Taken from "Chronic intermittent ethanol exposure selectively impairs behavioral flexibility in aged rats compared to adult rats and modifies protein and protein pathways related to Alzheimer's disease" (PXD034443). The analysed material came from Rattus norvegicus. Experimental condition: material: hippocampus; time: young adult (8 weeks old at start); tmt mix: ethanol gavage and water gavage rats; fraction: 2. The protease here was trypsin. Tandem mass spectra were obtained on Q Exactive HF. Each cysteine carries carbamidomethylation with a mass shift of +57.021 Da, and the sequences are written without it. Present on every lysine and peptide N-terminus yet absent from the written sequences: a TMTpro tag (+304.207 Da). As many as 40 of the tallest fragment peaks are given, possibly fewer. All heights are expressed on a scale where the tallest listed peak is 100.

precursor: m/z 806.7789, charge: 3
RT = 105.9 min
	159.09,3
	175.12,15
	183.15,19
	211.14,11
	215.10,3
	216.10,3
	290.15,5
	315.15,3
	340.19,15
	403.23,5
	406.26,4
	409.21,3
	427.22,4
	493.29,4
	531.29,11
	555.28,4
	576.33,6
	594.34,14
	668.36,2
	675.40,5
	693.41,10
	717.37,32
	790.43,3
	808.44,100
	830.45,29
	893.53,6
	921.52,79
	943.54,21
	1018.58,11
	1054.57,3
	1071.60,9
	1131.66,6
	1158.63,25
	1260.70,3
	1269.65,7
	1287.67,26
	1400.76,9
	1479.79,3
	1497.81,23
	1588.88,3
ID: TSTVDLPIESQLLWQLDR [99%]
Modified residues: only the fixed ones
Elemental formula: C102[13C]7H177N25[15N]2O34
Theoretical neutral mass: 2417.3127 Da
Error: +0.9 ppm
Backbone bonds with an ion: 17 of 17
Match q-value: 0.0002
From protein: Heat shock 70 kDa protein 4 (Hspa4, O88600)
Measured neutral mass: 2417.315 Da
Order not shown by the fragments: none
Annotation:
imm(W): 159.09
y1: 175.12
int. LP-CO: 183.15
int. LP: 211.14
int. VD: 215.10
int. SQ: 216.10
y2: 290.15
int. WQ: 315.15
int. PIE: 340.19
y3: 403.23
b1: 406.26
int. PIES: 427.22
b2: 493.29
y4: 531.29
int. PIESQ: 555.28
b3-H2O: 576.33
b3: 594.34
int. PIESQL: 668.36
b4-H2O: 675.40
b4: 693.41
y5: 717.37
b5-H2O: 790.43
b5: 808.44
y6: 830.45
a6: 893.53
b6: 921.52
y7: 943.54
b7: 1018.58
y8-NH3: 1054.57
y8: 1071.60
b8: 1131.66
y9: 1158.63
b9: 1260.70
y10-H2O: 1269.65
y10: 1287.67
y11: 1400.76
y12-H2O: 1479.79
y12: 1497.81
b12: 1588.88